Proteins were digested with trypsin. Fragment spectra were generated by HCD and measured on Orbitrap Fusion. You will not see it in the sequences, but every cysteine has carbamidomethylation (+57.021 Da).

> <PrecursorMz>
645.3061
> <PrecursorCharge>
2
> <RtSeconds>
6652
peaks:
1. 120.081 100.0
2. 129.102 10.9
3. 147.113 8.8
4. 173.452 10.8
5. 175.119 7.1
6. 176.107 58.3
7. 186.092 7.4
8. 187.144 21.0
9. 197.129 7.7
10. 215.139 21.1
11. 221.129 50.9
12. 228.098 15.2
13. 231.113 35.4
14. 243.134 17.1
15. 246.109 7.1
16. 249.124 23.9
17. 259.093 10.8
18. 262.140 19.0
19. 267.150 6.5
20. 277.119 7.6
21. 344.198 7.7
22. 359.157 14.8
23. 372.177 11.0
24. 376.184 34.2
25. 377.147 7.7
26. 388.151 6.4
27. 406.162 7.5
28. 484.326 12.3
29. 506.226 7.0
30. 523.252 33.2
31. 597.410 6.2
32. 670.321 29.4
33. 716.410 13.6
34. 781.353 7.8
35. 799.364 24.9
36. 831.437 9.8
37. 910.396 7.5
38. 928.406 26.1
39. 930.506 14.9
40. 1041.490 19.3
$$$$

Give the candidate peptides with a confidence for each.
1. FTLEEFFNDK (99%)

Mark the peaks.
120.081 [F immonium], 129.102 [y1-H2O], 147.113 [y1], 187.144 [TL-CO internal], 197.129 [TL-H2O internal], 215.139 [TL internal], 221.129 [a2], 231.113 [b2-H2O], 243.134 [LE internal], 249.124 [b2], 259.093 [EE internal], 262.140 [y2], 277.119 [EF internal], 344.198 [b3-H2O], 359.157 [y3-NH3], 372.177 [LEE internal], 376.184 [y3], 377.147 [FND internal], 388.151 [EEF-H2O internal], 406.162 [EEF internal], 506.226 [y4-NH3], 523.252 [y4], 670.321 [y5], 781.353 [y6-H2O], 799.364 [y6], 910.396 [y7-H2O], 928.406 [y7], 1041.490 [y8]

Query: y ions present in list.
y1, y2, y3, y4, y5, y6, y7 and y8.

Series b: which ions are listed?
b2.

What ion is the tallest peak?
The signal at m/z 120.081 corresponds to F immonium, namely the immonium ion of phenylalanine.